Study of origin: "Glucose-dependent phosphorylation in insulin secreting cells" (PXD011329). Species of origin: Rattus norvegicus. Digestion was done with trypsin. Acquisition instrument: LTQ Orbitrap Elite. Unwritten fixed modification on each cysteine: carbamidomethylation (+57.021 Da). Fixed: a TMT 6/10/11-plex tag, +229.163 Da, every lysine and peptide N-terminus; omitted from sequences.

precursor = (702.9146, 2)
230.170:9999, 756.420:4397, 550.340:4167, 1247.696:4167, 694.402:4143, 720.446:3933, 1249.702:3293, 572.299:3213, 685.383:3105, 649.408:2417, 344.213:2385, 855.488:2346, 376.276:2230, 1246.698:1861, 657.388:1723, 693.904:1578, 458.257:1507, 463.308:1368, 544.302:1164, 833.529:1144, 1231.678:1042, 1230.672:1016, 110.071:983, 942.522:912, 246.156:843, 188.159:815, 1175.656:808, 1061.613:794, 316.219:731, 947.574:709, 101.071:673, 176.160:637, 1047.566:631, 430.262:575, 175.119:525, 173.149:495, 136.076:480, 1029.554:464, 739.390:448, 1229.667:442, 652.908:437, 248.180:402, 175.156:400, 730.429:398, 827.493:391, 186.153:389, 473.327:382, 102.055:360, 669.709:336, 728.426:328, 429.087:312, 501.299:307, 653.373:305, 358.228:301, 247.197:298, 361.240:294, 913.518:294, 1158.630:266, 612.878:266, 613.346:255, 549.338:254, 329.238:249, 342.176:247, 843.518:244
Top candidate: NNNLAVSSK
Chance of being right: 99%
Elemental formula: C54[13C]8H107N15[15N]2O19 | Calculated monoisotopic mass: 1403.8138 Da | Explained intensity: 69% | Bond coverage: 8 of 8 | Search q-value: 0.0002 | Protein match: V-type proton ATPase subunit C 1 (Atp6v1c1, Q5FVI6) | Measured neutral mass: 1403.815 Da | Order not shown by the fragments: none
Assigned peaks:
230.17 tag ion
316.22 a1
342.18 NNL internal
344.21 b1
376.28 y1
430.26 a2
458.26 b2
463.31 y2
544.30 a3
550.34 y3
572.30 b3
649.41 y4
657.39 a4
685.38 b4
693.90 precursor-H2O++
694.40 precursor-NH3++
720.45 y5
728.43 a5
739.39 b5-NH3
756.42 b5
827.49 a6
833.53 y6
855.49 b6
942.52 b7
947.57 y7
1029.55 b8
1061.61 y8